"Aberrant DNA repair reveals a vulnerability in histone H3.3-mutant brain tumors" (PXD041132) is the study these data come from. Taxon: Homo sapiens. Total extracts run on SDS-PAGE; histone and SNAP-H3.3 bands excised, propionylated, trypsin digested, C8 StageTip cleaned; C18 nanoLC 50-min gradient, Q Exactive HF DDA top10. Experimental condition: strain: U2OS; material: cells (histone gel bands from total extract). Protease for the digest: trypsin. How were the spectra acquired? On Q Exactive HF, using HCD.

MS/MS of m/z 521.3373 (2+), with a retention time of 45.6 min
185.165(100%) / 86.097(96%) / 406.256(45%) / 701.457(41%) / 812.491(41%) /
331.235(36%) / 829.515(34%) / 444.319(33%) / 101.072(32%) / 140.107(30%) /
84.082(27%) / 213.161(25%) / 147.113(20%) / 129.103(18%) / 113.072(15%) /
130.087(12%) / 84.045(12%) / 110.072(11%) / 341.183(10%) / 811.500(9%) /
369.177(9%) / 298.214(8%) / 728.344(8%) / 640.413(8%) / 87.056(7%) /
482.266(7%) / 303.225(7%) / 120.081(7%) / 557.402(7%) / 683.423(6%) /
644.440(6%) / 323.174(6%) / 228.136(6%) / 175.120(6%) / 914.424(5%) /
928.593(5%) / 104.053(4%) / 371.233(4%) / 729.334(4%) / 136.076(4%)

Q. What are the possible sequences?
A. LVQGSILK[+56.0262]K (confidence 0.90)

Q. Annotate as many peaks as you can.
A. a2 = 185.165 | Imm-L/I = 86.097 | y7-H2O²⁺ = 406.256 | y6 = 701.457 | y7-NH3 = 812.491 | y2 = 331.235 | y7 = 829.515 | y3 = 444.319 | Imm-Q = 101.072 | Imm-K-NH3 = 84.082 | b2 = 213.161 | y1 = 147.113 | y1-H2O = 129.103 | y1-NH3 = 130.087 | Imm-Q-NH3 = 84.045 | y7-H2O = 811.500 | int(LK[+56.0262]) = 298.214 | y4 = 557.402 | y5 = 644.440 | int(VQ) = 228.136 | y8 = 928.593 | int(GSIL) = 371.233